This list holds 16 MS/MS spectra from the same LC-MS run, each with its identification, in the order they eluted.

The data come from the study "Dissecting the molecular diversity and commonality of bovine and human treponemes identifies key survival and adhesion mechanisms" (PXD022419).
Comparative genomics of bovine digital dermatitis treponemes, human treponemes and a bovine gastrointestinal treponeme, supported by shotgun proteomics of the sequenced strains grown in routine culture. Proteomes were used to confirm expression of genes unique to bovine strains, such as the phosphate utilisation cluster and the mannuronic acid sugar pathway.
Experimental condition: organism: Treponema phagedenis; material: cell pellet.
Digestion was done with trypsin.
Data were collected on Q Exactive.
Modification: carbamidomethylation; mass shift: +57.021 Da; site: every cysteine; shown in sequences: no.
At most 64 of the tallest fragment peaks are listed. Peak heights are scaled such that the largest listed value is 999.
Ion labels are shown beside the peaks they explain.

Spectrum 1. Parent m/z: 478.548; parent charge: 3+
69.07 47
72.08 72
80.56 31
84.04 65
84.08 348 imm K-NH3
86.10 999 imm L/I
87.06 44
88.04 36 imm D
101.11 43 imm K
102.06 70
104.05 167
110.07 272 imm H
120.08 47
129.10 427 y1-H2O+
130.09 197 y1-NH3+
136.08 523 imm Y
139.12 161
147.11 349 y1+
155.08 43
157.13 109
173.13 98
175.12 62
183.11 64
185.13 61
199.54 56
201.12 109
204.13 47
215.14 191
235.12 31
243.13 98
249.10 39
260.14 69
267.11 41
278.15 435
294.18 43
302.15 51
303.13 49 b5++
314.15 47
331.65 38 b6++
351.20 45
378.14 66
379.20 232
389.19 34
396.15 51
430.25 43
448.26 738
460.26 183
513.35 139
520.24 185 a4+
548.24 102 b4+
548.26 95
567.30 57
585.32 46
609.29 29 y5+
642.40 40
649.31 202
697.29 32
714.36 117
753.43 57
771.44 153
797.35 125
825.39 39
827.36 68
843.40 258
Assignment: HCLHGGYPSYDK
Match probability: 90%
Modifications: only the fixed ones
Explained intensity: 41%
Neutral mass: 1432.622 Da
Residues the ladder does not order: H1-H4, P8-D11
Apparently also in the isolation window: IEEHPGFK [z=2] - 243.13 -> b2+, 294.18 -> y2+, 351.20 -> y3+, 448.26 -> y4+, 585.32 -> y5+, 714.36 -> y6+, 843.40 -> y7+

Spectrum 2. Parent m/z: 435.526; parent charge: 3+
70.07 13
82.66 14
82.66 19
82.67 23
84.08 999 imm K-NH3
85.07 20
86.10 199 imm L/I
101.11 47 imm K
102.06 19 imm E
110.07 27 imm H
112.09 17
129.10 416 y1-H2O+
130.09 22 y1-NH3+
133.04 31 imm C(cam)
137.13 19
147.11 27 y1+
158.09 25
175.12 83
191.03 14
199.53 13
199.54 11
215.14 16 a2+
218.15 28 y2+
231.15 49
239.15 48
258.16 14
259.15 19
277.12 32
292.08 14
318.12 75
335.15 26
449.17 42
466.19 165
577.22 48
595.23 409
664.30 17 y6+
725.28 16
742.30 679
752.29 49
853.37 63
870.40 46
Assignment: IETCHAMDEAK
Match probability: 90%
Modifications: only the fixed ones
Explained intensity: 47%
Neutral mass: 1303.556 Da
Residues the ladder does not order: I1-H5, A6-E9

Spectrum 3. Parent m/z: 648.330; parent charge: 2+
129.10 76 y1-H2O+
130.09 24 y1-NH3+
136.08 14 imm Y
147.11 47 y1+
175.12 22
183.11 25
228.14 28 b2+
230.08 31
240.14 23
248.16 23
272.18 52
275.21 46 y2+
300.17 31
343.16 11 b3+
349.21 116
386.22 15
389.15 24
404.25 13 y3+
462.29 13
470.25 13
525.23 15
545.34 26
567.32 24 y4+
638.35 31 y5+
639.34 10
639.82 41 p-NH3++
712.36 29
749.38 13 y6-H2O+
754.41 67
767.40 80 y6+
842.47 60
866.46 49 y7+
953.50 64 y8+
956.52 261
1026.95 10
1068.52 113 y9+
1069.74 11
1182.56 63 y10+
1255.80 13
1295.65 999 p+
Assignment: INDSVEAYEKK
Match probability: 99%
Modifications: none
Explained intensity: 66%
Neutral mass: 1294.645 Da
Residues the ladder does not order: none

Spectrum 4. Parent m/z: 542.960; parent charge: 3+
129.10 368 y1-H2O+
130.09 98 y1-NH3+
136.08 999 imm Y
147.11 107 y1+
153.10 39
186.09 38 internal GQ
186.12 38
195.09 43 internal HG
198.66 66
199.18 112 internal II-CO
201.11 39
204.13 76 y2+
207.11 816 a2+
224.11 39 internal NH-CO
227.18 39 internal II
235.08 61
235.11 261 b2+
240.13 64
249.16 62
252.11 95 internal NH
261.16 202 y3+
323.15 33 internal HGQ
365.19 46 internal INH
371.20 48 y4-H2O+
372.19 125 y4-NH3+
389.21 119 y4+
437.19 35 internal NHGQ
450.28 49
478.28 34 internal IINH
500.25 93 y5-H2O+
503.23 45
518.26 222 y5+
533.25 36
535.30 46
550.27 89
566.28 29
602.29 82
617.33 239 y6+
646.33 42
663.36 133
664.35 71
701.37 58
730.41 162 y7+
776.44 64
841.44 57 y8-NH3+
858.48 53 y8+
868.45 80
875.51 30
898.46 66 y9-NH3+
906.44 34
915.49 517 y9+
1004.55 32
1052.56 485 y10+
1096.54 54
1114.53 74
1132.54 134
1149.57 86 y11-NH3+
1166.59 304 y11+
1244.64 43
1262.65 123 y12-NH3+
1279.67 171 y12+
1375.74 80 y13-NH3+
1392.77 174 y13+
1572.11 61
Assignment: AYIINHGQIVEQGGK
Match probability: 99%
Modifications: none
Explained intensity: 80%
Neutral mass: 1625.858 Da
Residues the ladder does not order: A1-Y2
Apparently also in the isolation window: KGMDAVVIEKPMPDHTTAVK [z=4] - 186.12 -> b2+, 503.23 -> b5+, 602.29 -> b6+, 701.37 -> b7+, 868.45 -> y8+, 1096.54 -> y10+

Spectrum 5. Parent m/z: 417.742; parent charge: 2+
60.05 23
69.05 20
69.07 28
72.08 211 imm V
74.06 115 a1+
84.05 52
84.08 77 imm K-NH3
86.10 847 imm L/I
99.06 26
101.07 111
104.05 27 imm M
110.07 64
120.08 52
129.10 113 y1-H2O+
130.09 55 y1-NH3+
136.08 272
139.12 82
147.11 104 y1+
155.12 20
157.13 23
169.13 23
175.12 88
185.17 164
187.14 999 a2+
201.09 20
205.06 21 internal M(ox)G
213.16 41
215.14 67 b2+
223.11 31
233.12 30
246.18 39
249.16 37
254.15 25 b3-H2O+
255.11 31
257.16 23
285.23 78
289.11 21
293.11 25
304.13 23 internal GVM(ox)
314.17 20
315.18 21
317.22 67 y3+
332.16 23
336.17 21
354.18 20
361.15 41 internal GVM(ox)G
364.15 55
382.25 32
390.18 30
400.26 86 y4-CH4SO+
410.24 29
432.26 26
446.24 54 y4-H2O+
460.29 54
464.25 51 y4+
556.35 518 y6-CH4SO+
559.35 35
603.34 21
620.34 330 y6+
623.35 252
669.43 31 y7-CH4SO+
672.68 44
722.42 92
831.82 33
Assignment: TLGVM(ox)GLK
Match probability: 99%
Modifications: oxidation on M5
Explained intensity: 63%
Neutral mass: 833.469 Da
Residues the ladder does not order: T1-L2, G3-V4, G6-L7

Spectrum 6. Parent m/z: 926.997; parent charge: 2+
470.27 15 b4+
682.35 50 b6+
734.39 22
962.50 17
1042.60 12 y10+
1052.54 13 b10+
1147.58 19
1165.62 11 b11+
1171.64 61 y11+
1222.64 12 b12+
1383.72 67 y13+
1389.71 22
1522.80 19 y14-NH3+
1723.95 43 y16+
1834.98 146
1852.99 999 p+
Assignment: EAIRPDEVAAIGITNQR
Match probability: 90%
Modifications: none
Explained intensity: 85%
Neutral mass: 1851.979 Da
Residues the ladder does not order: A2-R4, P5-D6, V8-A10, I13-R17

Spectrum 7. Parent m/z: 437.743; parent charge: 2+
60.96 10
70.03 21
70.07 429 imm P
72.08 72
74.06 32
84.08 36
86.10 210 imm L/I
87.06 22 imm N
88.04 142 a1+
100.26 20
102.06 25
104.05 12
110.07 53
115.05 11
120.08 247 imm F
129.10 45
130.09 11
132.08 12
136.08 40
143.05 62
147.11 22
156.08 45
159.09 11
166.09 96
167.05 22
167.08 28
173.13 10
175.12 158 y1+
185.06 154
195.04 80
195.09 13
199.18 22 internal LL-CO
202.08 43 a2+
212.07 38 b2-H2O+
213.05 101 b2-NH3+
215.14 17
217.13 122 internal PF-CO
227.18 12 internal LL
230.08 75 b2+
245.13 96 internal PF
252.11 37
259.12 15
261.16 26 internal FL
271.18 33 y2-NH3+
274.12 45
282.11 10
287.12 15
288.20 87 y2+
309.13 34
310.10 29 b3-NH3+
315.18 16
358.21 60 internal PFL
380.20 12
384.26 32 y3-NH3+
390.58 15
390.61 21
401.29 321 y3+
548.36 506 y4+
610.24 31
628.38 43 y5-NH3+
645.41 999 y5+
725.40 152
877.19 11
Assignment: DNPFLLR
Match probability: 99%
Modifications: none
Explained intensity: 74%
Neutral mass: 873.471 Da
Residues the ladder does not order: D1-N2

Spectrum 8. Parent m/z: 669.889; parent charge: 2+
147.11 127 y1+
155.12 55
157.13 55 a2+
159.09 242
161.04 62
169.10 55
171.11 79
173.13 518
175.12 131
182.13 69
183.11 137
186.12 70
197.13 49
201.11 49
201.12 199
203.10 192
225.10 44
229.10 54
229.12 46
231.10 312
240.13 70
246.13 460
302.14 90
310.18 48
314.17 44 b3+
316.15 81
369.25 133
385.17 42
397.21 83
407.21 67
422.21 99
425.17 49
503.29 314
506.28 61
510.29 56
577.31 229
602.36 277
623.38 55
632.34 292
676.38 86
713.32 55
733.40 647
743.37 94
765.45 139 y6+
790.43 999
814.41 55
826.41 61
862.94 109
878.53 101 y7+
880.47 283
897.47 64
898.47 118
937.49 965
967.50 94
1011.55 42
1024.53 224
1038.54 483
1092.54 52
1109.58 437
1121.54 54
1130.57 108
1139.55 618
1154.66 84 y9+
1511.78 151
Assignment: IAEFIFTEIKK
Match probability: 90%
Modifications: none
Explained intensity: 5%
Neutral mass: 1337.763 Da
Residues the ladder does not order: I1-A2, F6-K10

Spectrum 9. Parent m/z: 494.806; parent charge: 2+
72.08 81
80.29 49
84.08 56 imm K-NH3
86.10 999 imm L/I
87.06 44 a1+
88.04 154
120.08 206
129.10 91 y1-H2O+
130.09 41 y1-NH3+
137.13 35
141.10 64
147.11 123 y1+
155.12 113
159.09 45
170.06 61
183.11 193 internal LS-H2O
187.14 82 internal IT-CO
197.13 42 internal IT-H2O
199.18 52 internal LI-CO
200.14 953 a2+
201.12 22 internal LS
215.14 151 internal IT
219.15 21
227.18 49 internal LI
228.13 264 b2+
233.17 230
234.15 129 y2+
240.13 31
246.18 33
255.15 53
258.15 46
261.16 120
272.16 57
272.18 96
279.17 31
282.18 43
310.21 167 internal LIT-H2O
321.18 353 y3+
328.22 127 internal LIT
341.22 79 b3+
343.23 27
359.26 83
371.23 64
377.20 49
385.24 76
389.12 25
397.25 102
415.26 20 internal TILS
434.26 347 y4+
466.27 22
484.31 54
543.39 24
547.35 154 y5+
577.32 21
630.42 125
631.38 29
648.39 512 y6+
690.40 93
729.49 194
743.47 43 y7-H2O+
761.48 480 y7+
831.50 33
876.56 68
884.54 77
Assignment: NLITILSSK
Match probability: 99%
Modifications: none
Explained intensity: 67%
Neutral mass: 987.597 Da
Residues the ladder does not order: N1-L2
Apparently also in the isolation window: IFVSAILVK [z=2] - 246.18 -> y2+, 261.16 -> b2+, 359.26 -> y3+, 543.39 -> y5+, 631.38 -> b6+, 729.49 -> y7+, 876.56 -> y8+

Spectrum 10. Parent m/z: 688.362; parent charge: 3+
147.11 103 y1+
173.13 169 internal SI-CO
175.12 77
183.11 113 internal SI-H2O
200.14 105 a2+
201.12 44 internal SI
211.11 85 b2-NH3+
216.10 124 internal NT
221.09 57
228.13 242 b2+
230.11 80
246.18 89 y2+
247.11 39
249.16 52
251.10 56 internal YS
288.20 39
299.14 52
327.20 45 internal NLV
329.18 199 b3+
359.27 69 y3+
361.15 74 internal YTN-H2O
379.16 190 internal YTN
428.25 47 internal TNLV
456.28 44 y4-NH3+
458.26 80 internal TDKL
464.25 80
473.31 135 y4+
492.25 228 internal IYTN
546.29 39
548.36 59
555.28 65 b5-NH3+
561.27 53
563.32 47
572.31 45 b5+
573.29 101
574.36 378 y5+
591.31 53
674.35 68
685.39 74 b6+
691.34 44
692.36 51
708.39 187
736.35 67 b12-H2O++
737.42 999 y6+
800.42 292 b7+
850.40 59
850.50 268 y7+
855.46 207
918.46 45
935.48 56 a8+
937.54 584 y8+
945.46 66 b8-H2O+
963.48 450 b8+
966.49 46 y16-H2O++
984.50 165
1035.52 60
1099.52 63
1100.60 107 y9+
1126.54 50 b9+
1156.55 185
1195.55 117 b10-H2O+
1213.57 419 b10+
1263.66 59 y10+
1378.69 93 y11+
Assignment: LNTDKLDYYSIYTNLVK
Match probability: 99%
Modifications: none
Explained intensity: 77%
Neutral mass: 2062.064 Da
Residues the ladder does not order: L1-N2, D4-K5
Apparently also in the isolation window: YGGDEFCFIIR [z=2] - 175.12 -> y1+, 221.09 -> b2+, 288.20 -> y2+, 548.36 -> y4+, 708.39 -> y5+, 855.46 -> y6+, 984.50 -> y7+, 1099.52 -> y8+, 1156.55 -> y9+

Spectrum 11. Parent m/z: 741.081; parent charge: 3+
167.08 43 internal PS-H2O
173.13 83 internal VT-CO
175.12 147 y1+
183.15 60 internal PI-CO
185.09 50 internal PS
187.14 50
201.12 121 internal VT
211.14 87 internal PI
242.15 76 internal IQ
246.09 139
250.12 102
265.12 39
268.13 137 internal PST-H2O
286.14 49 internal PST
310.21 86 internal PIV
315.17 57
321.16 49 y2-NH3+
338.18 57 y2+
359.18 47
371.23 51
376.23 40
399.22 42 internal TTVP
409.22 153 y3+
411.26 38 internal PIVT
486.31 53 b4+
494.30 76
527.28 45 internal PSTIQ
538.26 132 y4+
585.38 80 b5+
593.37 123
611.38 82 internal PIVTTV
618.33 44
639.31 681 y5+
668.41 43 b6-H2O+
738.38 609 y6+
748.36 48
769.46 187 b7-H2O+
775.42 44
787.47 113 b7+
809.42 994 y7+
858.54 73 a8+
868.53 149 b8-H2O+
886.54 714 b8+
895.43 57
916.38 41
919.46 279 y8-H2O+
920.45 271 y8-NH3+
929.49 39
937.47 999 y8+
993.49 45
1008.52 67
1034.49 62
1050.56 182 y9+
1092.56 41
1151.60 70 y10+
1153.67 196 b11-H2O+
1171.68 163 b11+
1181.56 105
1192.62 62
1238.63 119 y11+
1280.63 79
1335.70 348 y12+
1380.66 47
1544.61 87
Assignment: KFPIVTTVPSTIQAVTEAYR
Match probability: 99%
Modifications: none
Explained intensity: 83%
Neutral mass: 2220.221 Da
Residues the ladder does not order: K1-I4

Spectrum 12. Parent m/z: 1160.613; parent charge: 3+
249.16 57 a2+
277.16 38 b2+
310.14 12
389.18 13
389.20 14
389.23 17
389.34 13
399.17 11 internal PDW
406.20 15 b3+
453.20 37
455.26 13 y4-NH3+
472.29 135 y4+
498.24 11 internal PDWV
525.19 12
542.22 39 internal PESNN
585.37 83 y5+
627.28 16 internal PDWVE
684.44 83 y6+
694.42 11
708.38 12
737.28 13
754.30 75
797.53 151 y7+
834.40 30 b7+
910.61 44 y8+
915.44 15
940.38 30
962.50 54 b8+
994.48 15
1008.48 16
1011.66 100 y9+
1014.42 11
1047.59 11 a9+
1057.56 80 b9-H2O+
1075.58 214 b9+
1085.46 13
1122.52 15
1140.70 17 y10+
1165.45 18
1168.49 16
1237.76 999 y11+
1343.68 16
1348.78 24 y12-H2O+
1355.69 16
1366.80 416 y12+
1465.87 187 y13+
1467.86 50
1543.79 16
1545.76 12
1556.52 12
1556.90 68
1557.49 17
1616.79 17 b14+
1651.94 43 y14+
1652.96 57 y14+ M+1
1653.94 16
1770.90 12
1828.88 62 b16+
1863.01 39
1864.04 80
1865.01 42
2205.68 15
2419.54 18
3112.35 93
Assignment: LYEANKDKIPESNNPDWVEPETILVIPSIR
Match probability: 99%
Modifications: none
Explained intensity: 77%
Neutral mass: 3478.817 Da
Residues the ladder does not order: L1-Y2, A4-D7, P10-N14, P15-D16, P27-R30

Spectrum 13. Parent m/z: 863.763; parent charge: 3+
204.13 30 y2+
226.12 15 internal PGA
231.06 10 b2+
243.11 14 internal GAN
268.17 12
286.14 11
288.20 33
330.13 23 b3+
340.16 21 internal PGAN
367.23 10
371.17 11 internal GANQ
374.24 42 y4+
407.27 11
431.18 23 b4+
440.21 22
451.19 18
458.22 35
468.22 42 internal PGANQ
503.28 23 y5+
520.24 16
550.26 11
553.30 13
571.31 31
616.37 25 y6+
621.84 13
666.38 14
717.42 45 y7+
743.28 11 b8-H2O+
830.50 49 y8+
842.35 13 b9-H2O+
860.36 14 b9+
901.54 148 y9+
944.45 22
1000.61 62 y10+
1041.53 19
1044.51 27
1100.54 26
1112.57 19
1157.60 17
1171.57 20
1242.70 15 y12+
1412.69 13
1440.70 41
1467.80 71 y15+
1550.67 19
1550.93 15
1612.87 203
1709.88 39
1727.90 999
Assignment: DDVTGTDGVFDPGANQVALTIEGIGK
Match probability: 99%
Modifications: none
Explained intensity: 29%
Neutral mass: 2588.267 Da
Residues the ladder does not order: G5-V9, F10-D11, P12-A14, N15-Q16, G23-I24, G25-K26

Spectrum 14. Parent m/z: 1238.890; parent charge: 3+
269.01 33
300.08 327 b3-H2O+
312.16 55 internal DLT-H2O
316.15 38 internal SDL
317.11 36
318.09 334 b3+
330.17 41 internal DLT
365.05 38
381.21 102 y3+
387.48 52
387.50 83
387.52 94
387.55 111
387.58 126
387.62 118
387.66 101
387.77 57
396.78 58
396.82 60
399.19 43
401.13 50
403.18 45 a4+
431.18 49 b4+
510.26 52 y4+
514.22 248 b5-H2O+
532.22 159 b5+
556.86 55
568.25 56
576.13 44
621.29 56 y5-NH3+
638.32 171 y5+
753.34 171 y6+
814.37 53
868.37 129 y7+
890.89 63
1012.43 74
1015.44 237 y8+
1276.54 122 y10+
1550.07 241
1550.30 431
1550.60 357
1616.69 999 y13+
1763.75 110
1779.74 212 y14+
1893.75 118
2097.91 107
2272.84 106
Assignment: DSDLTLDSLDNLNLYKDYPENNFFDDQEFSK
Match probability: 90%
Modifications: none
Explained intensity: 55%
Neutral mass: 3713.648 Da
Residues the ladder does not order: D1-D3, L6-D17, P19-N21, N22-F23, F29-K31

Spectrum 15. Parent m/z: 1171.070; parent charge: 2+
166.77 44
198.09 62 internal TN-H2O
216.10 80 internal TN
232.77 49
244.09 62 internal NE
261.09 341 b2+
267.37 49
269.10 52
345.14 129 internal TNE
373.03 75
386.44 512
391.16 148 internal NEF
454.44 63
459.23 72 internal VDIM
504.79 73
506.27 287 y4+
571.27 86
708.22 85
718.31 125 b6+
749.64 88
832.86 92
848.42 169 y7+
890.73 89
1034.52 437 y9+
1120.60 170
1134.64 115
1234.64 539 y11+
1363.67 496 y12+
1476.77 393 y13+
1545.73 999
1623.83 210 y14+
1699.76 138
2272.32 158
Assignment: MELTNEFIESLSVNEVDIMK
Match probability: 90%
Modifications: none
Explained intensity: 55%
Neutral mass: 2340.125 Da
Residues the ladder does not order: M1-E2, L3-E6, S10-L11, S12-V13, N14-V16, D17-K20

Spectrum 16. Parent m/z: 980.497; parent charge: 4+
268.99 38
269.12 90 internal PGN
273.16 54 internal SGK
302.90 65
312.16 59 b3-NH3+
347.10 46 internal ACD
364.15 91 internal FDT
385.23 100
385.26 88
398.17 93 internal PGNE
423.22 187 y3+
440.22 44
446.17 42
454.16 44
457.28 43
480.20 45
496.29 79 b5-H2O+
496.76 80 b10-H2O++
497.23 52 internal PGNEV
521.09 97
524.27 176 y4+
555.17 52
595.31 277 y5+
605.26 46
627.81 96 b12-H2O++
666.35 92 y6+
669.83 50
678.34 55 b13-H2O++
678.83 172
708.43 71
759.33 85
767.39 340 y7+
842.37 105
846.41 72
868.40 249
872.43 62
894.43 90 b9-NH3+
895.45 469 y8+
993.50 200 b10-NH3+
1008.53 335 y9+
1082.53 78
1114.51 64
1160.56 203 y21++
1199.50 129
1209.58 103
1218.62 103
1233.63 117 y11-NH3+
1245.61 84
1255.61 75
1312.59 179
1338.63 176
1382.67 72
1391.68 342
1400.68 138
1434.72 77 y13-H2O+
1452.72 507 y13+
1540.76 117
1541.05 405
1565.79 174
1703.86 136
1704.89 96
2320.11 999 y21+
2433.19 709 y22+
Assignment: QLSGKPGNEVFDTLISACDALHISDEIIQTAATFEK
Match probability: 90%
Modifications: only the fixed ones
Explained intensity: 58%
Neutral mass: 3917.959 Da
Residues the ladder does not order: Q1-L14, S16-I23, S24-I27, F34-K36